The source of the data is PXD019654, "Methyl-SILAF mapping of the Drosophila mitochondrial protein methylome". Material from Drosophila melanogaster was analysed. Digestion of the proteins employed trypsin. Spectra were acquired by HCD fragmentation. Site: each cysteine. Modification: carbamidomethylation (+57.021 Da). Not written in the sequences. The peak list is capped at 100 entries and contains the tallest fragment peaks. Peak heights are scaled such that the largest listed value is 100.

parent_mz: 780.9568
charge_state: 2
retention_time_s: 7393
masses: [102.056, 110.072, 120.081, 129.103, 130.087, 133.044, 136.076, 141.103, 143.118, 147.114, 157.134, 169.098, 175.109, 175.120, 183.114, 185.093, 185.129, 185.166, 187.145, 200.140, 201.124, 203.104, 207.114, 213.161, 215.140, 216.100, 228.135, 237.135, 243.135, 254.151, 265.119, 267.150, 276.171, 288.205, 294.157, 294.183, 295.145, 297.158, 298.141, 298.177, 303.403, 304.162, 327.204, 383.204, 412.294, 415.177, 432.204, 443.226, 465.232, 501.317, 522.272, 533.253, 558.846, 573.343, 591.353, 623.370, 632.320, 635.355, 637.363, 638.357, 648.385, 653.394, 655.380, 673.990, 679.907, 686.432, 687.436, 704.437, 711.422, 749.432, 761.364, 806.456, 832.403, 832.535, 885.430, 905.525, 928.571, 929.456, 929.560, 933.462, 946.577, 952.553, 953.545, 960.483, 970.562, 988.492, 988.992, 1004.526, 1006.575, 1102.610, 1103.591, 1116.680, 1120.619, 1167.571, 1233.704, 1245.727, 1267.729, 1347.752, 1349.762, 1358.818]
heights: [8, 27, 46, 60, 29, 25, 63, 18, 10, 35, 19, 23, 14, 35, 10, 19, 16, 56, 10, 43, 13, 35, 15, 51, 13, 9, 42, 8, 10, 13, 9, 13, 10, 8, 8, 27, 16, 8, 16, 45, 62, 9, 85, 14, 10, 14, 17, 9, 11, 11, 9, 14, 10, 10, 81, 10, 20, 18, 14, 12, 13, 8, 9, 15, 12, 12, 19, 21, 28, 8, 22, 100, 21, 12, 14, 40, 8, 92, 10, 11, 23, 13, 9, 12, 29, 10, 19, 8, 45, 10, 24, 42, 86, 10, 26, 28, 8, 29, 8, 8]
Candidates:
1) TTIEGLNKLPSLFK (99%)
Chemical formula: C72H121N17O21; Calculated mass: 1559.8923 Da; Error: +4.3 ppm; Share of listed intensity explained: 29%; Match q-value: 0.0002; Protein: HL08109p (Acaa, Q9VL70); Protein positions: 229-242; Measured neutral mass: 1559.899 Da
Fragment matches: y1 (147.114) | y2 (294.183) | y5 (591.353) | y6 (704.437) | y7 (832.535) | y8 (946.577) | y10 (1116.680) | y10 2+ (558.846) | y11 (1245.727) | y11 2+ (623.370) | y12 (1358.818) | y12 2+ (679.907) | b2 (203.104) | b9 (970.562) | b12 (1267.729) | y1-H2O (129.103) | y1-NH3 (130.087) | y2-H2O (276.171) | y5-H2O (573.343) | y6-H2O (686.432) | y8-H2O (928.571) | y8-NH3 (929.560) | b2-H2O (185.093) | b3-H2O (298.177) | b9-H2O (952.553) | b9-NH3 (953.545) | a2 (175.109) | imm E (102.056) | imm F (120.081)